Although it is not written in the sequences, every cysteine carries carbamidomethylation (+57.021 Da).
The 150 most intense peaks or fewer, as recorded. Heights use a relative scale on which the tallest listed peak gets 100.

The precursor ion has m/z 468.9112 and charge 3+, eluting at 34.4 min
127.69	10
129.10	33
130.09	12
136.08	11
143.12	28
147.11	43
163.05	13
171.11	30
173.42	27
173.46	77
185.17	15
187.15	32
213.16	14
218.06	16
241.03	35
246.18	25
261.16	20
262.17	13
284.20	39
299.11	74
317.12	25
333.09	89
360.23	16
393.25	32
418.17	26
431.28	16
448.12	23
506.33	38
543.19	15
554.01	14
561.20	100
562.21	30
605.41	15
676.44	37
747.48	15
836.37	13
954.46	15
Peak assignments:
- y1-H2O, 129.10
- y1-NH3, 130.09
- internal-AV-CO, 143.12
- y1, 147.11
- internal-AV, 171.11
- internal-VL, 213.16
- b2, 218.06
- y2, 246.18
- internal-AVL, 284.20
- b3, 333.09
- y3, 393.25
- y4, 506.33
- b5-H2O, 543.19
- b5, 561.20
- b5 M+1, 562.21
- y6, 676.44
- y7, 747.48
Top hit: CGDIDPAAVLFVK
Confidence in the match: 99%
Calculated monoisotopic mass: 1403.7119 Da | Bonds covered: 9 of 12 | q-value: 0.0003 | Organism: Fusobacterium nucleatum | Order taken from the database: C1-G2, I4-D5, A8-V9

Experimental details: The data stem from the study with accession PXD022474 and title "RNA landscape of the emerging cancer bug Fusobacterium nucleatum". Sample species: Fusobacterium nucleatum subsp. nucleatum ATCC 23726. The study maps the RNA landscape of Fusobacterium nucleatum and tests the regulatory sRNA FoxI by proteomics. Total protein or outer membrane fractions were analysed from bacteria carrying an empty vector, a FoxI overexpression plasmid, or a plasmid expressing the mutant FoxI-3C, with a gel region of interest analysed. Proteins alkylated, acetone precipitated and trypsin digested; peptides desalted and analysed by nano LC-MS/MS on an Orbitrap Fusion with PicoView ion source. Sample conditions: strain: ATCC 23726. Enzymatic digestion was performed using trypsin. Instrument: Orbitrap Fusion (fragmentation by HCD).